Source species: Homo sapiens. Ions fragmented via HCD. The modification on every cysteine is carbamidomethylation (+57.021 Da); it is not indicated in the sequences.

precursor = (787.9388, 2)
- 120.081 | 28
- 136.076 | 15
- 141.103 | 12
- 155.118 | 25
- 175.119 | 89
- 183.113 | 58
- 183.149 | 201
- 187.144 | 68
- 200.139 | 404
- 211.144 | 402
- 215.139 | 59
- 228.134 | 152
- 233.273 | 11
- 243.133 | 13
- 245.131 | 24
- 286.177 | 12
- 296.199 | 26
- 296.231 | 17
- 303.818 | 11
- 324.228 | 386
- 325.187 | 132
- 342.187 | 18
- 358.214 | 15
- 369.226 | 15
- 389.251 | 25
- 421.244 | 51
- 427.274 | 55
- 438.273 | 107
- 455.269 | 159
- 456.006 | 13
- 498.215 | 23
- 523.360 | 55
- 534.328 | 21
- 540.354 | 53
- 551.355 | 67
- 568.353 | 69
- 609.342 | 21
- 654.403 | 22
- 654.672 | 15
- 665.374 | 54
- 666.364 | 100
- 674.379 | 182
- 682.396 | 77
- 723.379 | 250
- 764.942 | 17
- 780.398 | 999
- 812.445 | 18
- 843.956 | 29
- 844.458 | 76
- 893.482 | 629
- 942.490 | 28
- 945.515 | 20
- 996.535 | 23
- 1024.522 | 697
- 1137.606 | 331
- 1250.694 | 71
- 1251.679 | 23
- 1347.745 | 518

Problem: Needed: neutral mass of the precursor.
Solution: 1573.863 Da [(m/z − 1.00728) × 2].

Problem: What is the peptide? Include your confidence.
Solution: NLPLLMLGGGGYTIR
Match confidence: near certain

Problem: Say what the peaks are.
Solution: 136.076 is imm. Y | 175.119 is y1 | 183.149 is int. LP-CO | 187.144 is int. TI-CO | 200.139 is a2 | 211.144 is int. LP | 215.139 is int. TI | 228.134 is b2 | 245.131 is int. LM | 324.228 is int. LPL | 325.187 is b3 | 358.214 is int. LLM | 389.251 is y3 | 421.244 is b4-NH3 | 438.273 is b4 | 455.269 is int. PLLM | 523.360 is a5 | 534.328 is b5-NH3 | 551.355 is b5 | 568.353 is int. PLLML | 609.342 is y5 | 654.403 is a6 | 665.374 is b6-NH3 | 666.364 is y6 | 674.379 is y13++ | 682.396 is b6 | 723.379 is y7 | 780.398 is y8 | 893.482 is y9 | 1024.522 is y10 | 1137.606 is y11 | 1250.694 is y12 | 1347.745 is y13